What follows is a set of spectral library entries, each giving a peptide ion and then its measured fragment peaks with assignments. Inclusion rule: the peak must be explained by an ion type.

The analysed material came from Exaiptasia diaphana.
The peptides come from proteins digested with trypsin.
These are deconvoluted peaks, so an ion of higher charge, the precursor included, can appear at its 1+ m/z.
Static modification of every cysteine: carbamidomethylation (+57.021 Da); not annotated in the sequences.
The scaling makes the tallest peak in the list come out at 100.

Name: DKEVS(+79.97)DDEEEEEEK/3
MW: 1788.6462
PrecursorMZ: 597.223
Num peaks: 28
102.055 39 Imm-E
129.102 19 y1-H2O
147.113 18 y1
226.118 10 b2-H2O
241.082 24 internal EE-H2O
244.129 13 b2
245.076 8 internal DE
258.145 9 y2-H2O
259.092 16 internal EE
276.156 25 y2
328.648 9 b6-H3PO4^2
373.171 7 b3
387.187 16 y3-H2O
405.199 12 y3
472.240 19 b4
516.228 9 y4-H2O
534.242 45 y4
645.271 19 y5-H2O
656.289 14 b6-H3PO4
663.283 100 y5
771.315 99 b7-H3PO4
774.320 31 y6-H2O
792.326 99 y6
869.301 7 b7
900.358 74 b8-H3PO4
921.368 20 y7
998.334 6 b8
1029.406 8 b9-H3PO4
Conf.: 99%